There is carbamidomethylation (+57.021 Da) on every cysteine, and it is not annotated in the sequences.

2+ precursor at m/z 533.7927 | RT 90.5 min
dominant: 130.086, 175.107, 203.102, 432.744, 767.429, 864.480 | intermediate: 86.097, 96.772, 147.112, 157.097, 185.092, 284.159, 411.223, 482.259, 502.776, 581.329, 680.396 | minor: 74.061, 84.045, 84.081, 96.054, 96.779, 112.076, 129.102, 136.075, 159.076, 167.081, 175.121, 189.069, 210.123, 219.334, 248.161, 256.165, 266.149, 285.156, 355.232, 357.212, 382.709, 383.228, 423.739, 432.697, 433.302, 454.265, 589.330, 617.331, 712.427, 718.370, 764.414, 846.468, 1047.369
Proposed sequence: TTPSVVAYTK
Conf.: confident, 99%
Formula: C48H79N11O16 | Calculated mass: 1065.5706 Da | Precursor mass error: +0.2 ppm | Intensity explained: 80% | Bond coverage: 8 of 9 | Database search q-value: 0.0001 | Neutral mass: 1065.571 Da | Order not shown by the fragments: none
Fragment matches:
a1 74.061
immonium K-NH3 84.081
y1-H2O 129.102
y1-NH3 130.086
immonium Y 136.075
y1 147.112
a2 175.107
b2-H2O 185.092
b2 203.102
y2 248.161
internal-PSV-H2O 266.149
internal-PSV 284.159
internal-SVVA 357.212
internal-PSVV 383.228
y3 411.223
y8-H2O 2+ 423.739
y8 2+ 432.744
internal-PSVVA 454.265
y4 482.259
y5 581.329
internal-PSVVAY 617.331
y6 680.396
y7 767.429
y8-H2O 846.468
y8 864.480

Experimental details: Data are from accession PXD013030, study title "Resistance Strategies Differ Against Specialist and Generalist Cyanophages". The study examines how naturally resistant marine Synechococcus cyanobacteria resist infection by specialist and generalist cyanophages, and whether resistance acts outside the cell (blocking entry) or inside it (arrest during infection). Proteomics was run on cyanobacterial cultures infected with cyanophages, plus an uninfected culture. Recorded for this sample: organism: Synechococcus; treatment: cyanophage infection. Digest: trypsin. Setup: Q Exactive, HCD.